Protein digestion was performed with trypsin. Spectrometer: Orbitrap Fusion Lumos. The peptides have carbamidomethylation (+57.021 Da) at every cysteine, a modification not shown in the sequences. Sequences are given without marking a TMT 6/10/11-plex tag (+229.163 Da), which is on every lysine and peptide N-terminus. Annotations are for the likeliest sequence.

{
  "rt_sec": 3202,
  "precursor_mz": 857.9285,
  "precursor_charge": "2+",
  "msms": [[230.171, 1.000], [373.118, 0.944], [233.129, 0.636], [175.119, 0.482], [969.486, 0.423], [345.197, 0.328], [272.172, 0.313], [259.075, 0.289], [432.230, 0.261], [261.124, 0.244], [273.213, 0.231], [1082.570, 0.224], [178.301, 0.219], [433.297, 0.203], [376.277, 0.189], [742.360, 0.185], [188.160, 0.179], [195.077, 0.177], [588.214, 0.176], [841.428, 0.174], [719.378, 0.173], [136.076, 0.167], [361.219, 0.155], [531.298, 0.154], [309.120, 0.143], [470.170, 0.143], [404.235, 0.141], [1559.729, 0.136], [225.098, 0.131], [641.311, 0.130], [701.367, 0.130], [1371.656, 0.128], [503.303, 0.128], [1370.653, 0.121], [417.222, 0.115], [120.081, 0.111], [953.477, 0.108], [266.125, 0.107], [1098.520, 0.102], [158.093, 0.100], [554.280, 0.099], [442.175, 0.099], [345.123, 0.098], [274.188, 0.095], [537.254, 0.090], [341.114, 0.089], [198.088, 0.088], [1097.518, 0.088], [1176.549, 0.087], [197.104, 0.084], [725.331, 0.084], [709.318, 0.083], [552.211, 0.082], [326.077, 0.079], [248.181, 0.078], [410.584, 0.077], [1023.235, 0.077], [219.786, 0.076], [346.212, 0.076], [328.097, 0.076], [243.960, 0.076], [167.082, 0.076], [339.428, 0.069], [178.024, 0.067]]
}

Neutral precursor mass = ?
Subtract 1.00728 from the m/z and multiply the result by 2: 1713.842 Da.

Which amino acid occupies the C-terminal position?
R (arginine).

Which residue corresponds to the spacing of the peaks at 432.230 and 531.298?
The separation is 99.068, consistent with valine (V) at residue mass 99.068.

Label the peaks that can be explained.
175.119 -> y(1) +R, 274.188 -> y(2) +V, 361.219 -> y(3) +S, 1097.518 -> y(10), 1370.653 -> y(13) +SVS, 345.197 -> b(1) +D, 432.230 -> b(2) +S, 531.298 -> b(3) +V, 719.378 -> b(5) +ST, 953.477 -> b(7) +FS, 158.093 -> y(1)-NH3, 701.367 -> b(5)-H2O, 404.235 -> a(2), 503.303 -> a(3), 120.081 -> F immonium, 230.171 -> cleaved tag, 1098.520 -> y(10) isotope, 1371.656 -> y(13) isotope

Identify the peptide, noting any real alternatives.
1. DSVSTFSGQSESVR, probability 99%

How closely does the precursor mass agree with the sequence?
Theory gives m/z 857.9259; the error is then +3.0 ppm.

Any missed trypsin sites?
None were missed.